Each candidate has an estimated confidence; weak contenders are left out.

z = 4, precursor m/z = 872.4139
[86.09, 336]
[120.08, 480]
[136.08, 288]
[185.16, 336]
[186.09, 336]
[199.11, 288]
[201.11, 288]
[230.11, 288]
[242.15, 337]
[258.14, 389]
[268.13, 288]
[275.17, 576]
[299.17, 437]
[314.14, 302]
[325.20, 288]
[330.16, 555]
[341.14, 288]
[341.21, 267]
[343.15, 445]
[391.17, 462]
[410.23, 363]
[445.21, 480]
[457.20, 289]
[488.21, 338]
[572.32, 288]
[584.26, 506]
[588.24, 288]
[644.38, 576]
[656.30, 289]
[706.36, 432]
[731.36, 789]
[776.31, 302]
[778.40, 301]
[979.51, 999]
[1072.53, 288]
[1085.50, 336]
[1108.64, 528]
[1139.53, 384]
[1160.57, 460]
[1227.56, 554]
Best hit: VLQFNEVGANAVTPMTPENFTSC(cam)GFMQQIQK
Certainty: about even, 60%
Precursor neutral mass: 3485.626 Da
Matched peaks: 275.17 (y2+ +QK); 644.38 (y5+ +QQI); 979.51 (y8+ +GFM); 1139.53 (y9+ +C(cam)); 341.21 (b3+ +VLQ); 731.36 (b6+ +FNE); 1072.53 (b10+); 258.14 (y2-NH3+); 185.16 (a2+); 314.14 (internal GANA); 341.14 (internal PEN); 86.09 (Imm-L/I); 120.08 (Imm-F)

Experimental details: The specimen is from Homo sapiens. Tryptic digest of 4 µg cell lysate injected directly on a 2 m, 100 µm i.d. monolithic silica C18 capillary column; 8 h gradient at 500 nL/min; TripleTOF 5600; UniProt search, 1% FDR. The digesting enzyme was trypsin. Recorded on TripleTOF 5600.